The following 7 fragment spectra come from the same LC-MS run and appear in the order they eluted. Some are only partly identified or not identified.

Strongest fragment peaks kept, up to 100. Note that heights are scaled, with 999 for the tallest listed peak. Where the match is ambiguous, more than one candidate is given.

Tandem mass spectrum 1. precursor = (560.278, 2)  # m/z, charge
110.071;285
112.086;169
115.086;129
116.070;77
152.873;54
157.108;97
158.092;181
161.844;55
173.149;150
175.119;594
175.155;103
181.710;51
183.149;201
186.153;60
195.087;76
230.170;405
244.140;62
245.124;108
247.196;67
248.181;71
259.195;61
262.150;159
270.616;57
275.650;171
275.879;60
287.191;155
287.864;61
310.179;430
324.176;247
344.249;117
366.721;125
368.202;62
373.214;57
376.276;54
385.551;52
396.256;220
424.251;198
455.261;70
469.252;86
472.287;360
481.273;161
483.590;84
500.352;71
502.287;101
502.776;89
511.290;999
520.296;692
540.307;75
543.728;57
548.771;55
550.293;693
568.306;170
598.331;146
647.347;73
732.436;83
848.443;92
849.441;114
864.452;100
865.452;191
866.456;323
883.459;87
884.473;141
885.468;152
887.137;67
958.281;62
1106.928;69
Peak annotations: 175.119 y1 | 262.150 y2 | 472.287 y4 | 287.191 b1 | 424.251 b2 | 481.273 b3 | 157.108 y1-H2O | 158.092 y1-NH3 | 244.140 y2-H2O | 245.124 y2-NH3 | 455.261 y4-NH3 | 598.331 y6-H3PO4 | 368.202 y7-H3PO4²⁺ | 550.293 b4-H3PO4 | 275.650 b4-H3PO4²⁺ | 647.347 b5-H3PO4 | 324.176 b5-H3PO4²⁺ | 259.195 a1 | 396.256 a2 | 511.290 prec-H3PO4²⁺ | 195.087 internal HG | 110.071 H immonium | 112.086 R-NH3 immonium | 230.170 whole tag
Interpretation: [+229.1629]-GHGS[+79.9663]PISR
ID confidence: 99%
Runners-up: none in contention
Source protein: Zinc finger protein 391 (ZNF391, Q9UJN7); Precursor neutral mass: 1118.541 Da; Order taken from the database: P5-I6

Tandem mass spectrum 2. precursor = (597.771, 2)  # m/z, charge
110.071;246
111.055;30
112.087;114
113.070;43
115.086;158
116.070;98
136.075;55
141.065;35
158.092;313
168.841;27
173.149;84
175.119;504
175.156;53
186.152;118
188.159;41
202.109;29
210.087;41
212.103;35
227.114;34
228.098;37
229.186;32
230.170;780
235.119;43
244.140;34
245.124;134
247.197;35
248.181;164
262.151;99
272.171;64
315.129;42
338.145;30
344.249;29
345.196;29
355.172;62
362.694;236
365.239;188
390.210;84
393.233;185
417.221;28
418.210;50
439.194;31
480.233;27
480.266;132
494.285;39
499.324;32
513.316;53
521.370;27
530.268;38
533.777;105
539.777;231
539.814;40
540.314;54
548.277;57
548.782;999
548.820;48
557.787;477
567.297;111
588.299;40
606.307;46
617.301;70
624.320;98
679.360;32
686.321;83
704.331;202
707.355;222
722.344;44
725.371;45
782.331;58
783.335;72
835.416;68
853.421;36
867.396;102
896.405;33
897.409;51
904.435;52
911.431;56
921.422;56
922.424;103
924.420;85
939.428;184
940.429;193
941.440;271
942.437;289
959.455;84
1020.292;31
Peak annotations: 175.119 y1 | 262.151 y2 | 390.210 y3 | 393.233 b1 | 480.266 b2 | 567.297 b3 | 624.320 b4 | 158.092 y1-NH3 | 244.140 y2-H2O | 245.124 y2-NH3 | 530.268 y5-H3PO4 | 617.301 y6-H3PO4 | 704.331 y7-H3PO4 | 606.307 b4-H2O | 707.355 b5-H3PO4 | 835.416 b6-H3PO4 | 365.239 a1 | 548.782 prec-H3PO4²⁺ | 112.087 R-NH3 immonium | 136.075 Y immonium | 230.170 whole tag
Interpretation: [+229.1629]-YSSGT[+79.9663]QSR
ID confidence: 85%
Runners-up: [+229.1629]-YSS[+79.9663]GTQSR (5%); [+229.1629]-YSSGTQS[+79.9663]R (5%)
The peaks do not settle the modification site.
Source protein: Adhesion G protein-coupled receptor L2 (ADGRL2, O95490); Precursor neutral mass: 1193.527 Da; Order taken from the database: none

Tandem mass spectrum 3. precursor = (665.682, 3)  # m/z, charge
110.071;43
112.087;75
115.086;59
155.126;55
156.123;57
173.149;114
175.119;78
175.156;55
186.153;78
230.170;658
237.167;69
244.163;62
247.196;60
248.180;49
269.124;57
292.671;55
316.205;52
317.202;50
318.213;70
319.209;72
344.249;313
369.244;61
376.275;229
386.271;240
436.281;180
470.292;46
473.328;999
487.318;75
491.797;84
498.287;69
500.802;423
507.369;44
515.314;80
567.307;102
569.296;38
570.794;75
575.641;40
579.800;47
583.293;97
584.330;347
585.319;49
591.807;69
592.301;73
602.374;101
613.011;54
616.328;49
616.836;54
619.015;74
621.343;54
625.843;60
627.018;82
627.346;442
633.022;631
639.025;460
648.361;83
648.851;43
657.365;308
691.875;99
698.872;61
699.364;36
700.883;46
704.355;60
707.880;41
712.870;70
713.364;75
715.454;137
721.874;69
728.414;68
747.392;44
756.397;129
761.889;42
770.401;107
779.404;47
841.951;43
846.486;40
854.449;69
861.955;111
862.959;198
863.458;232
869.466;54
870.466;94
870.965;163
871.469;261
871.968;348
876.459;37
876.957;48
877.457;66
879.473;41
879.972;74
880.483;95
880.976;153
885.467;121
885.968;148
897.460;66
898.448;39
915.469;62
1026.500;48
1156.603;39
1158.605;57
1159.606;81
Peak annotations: 376.275 y1 | 473.328 y2 | 237.167 y2²⁺ | 602.374 y3 | 715.454 y4 | 436.281 y5²⁺ | 500.802 y6²⁺ | 657.365 y9²⁺ | 386.271 b1 | 515.314 b2 | 491.797 y6-H2O²⁺ | 648.851 y9-NH3²⁺ | 691.875 y10-H3PO4²⁺ | 756.397 y11-H3PO4²⁺ | 498.287 b2-NH3 | 584.330 b3-H3PO4 | 292.671 b3-H3PO4²⁺ | 897.460 b6-H3PO4 | 1026.500 b7-H3PO4 | 591.807 b8-H3PO4²⁺ | 712.870 b10-H3PO4²⁺ | 487.318 a2 | 633.022 prec-H3PO4³⁺ | 112.087 R-NH3 immonium | 230.170 whole tag
Interpretation: [+229.1629]-RES[+79.9663]PSEERLEPK[+229.1629]
ID confidence: 95%
Runners-up: none in contention
Source protein: Mitotic deacetylase-associated SANT domain protein (MIDEAS, Q6PJG2); Precursor neutral mass: 1994.024 Da; Order taken from the database: P4-E6

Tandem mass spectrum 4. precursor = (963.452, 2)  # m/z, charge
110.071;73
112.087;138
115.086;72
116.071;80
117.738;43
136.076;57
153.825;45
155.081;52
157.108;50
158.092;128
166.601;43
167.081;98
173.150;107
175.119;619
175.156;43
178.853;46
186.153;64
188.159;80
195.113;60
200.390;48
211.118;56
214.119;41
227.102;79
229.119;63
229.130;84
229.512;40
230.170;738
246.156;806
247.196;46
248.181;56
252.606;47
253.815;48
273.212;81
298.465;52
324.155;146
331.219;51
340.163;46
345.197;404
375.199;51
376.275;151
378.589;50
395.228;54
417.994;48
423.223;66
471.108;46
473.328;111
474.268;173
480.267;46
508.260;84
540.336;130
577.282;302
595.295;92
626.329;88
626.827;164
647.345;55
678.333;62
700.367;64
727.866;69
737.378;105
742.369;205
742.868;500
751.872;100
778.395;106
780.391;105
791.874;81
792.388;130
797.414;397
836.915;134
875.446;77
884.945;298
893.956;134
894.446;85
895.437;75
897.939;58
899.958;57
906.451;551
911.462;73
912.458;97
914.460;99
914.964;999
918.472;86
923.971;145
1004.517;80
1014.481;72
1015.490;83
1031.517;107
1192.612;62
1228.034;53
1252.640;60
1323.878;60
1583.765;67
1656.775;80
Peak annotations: 175.119 y1 | 246.156 y2 | 375.199 y3 | 474.268 y4 | 700.367 y6 | 797.414 y7 | 911.462 y8 | 626.329 y11²⁺ | 345.197 b1 | 508.260 b2 | 157.108 y1-H2O | 158.092 y1-NH3 | 229.130 y2-NH3 | 780.391 y7-NH3 | 742.369 y13-H3PO4²⁺ | 577.282 b3-H3PO4 | 1031.517 b7-H3PO4 | 480.267 a2 | 914.460 prec-H3PO4²⁺ | 324.155 internal PPE | 423.223 internal PPEV | 112.087 R-NH3 immonium | 136.076 Y immonium | 230.170 whole tag
Interpretation: [+229.1629]-DYS[+79.9663]PSRNPPEVEAR
ID confidence: 70%
Runners-up: [+229.1629]-DYSPS[+79.9663]RNPPEVEAR (30%)
The peaks do not settle the modification site.
Source protein: Fibrosin-1-like protein (FBRSL1, Q9HCM7); Precursor neutral mass: 1924.889 Da

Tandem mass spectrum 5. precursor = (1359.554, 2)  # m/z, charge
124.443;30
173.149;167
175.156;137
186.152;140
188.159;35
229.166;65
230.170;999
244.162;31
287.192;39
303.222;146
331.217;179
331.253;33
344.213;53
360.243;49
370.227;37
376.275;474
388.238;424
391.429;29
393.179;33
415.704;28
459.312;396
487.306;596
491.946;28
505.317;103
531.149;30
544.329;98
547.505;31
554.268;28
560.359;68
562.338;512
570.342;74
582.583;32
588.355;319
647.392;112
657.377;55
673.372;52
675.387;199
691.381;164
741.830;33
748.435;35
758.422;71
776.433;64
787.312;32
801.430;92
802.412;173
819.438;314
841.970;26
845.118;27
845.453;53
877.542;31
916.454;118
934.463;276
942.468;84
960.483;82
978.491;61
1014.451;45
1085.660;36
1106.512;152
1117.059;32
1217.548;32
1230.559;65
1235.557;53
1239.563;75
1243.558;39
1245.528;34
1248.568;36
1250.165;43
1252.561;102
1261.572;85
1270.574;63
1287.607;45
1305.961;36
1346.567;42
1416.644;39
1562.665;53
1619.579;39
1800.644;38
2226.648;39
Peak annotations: 376.275 y1 | 505.317 y2 | 562.338 y3 | 691.381 y4 | 819.438 y5 | 934.463 y6 | 1106.512 y8 | 1235.557 y9 | 331.217 b1 | 388.238 b2 | 487.306 b3 | 588.355 b4 | 675.387 b5 | 776.433 b6 | 544.329 y3-H2O | 673.372 y4-H2O | 801.430 y5-H2O | 802.412 y5-NH3 | 916.454 y6-H2O | 1217.548 y9-H2O | 1562.665 y12-H3PO4 | 370.227 b2-H2O | 570.342 b4-H2O | 657.377 b5-H2O | 758.422 b6-H2O | 845.453 b7-H3PO4 | 960.483 b8-H3PO4 | 303.222 a1 | 360.243 a2 | 459.312 a3 | 560.359 a4 | 647.392 a5 | 748.435 a6 | 230.170 whole tag
Interpretation: [+229.1629]-TGVTSTS[+79.9663]DS[+79.9663]EEEGDDQEGEK[+229.1629]
ID confidence: 95%
Runners-up: none in contention
Source protein: PC4 and SFRS1-interacting protein (PSIP1, O75475); Precursor neutral mass: 2717.093 Da; Order taken from the database: S7-E11, G13-D14

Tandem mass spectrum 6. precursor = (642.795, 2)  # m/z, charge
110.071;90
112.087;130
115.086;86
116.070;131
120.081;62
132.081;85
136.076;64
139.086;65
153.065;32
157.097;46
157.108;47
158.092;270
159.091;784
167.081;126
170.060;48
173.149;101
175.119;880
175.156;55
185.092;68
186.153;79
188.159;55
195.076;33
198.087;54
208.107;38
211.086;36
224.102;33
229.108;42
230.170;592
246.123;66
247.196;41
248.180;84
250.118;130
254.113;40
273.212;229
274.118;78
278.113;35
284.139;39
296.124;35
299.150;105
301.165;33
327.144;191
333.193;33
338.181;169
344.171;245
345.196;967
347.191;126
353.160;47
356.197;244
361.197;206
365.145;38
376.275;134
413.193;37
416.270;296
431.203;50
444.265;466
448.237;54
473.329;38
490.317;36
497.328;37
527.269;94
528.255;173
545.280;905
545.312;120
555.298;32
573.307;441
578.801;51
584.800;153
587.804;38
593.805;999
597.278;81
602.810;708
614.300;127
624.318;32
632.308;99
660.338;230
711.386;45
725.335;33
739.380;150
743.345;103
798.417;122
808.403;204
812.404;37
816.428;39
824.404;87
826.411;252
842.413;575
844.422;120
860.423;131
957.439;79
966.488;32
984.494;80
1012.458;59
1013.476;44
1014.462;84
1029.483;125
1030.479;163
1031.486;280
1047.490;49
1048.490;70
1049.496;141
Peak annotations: 175.119 y1 | 361.197 y2 | 545.280 y4 | 345.196 b1 | 444.265 b2 | 573.307 b3 | 157.108 y1-H2O | 158.092 y1-NH3 | 344.171 y2-NH3 | 431.203 y3-NH3 | 527.269 y4-H2O | 528.255 y4-NH3 | 614.300 y5-H3PO4 | 743.345 y6-H3PO4 | 842.413 y7-H3PO4 | 555.298 b3-H2O | 739.380 b5-H3PO4 | 826.411 b6-H3PO4 | 416.270 a2 | 545.312 a3 | 593.805 prec-H3PO4²⁺ | 157.097 internal PS-CO | 167.081 internal PS-H2O | 185.092 internal PS | 246.123 internal SW-CO | 274.118 internal SW | 112.087 R-NH3 immonium | 159.091 W immonium | 230.170 whole tag
Interpretation: [+229.1629]-DVES[+79.9663]PSWR
ID confidence: 98%
Runners-up: none in contention
Source protein: Unconventional myosin-Ic (MYO1C, O00159); Precursor neutral mass: 1283.575 Da; Order taken from the database: P5-S6

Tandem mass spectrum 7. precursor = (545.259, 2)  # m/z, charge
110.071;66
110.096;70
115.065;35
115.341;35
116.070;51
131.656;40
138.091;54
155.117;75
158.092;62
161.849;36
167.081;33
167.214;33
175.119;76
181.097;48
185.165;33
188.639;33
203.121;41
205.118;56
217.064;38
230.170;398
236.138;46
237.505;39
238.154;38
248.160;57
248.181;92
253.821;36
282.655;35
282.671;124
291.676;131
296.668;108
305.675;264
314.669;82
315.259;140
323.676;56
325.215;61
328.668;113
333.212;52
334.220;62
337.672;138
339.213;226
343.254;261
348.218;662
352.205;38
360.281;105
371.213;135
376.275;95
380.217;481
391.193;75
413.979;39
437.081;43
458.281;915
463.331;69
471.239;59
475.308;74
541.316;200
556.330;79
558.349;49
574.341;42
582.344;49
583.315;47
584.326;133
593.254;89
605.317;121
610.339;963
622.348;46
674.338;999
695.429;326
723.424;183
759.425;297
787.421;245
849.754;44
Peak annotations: 205.118 y2 | 343.254 b1 | 458.281 b2 | 605.317 b3 | 541.316 b3-CH4SO | 674.338 b4-H3PO4 | 787.421 b5-H3PO4 | 315.259 a1 | 230.170 whole tag
Interpretation: [+229.1629]-LDM[+15.9949]S[+79.9663]LVS
ID confidence: 99%
Runners-up: none in contention
Source protein: Centromere protein O (CENPO, Q9BU64); Precursor neutral mass: 1088.503 Da; Order taken from the database: S4-L5, V6-S7

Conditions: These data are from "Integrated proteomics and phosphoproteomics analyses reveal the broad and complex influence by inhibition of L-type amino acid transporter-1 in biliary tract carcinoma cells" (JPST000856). Organism of origin: Homo sapiens. Recorded for this sample: strain: KKU-055; material: biliary tract cancer cells; extract: IMAC phosphopeptide enrichment. The digest was prepared with trypsin. These spectra were measured on Q Exactive.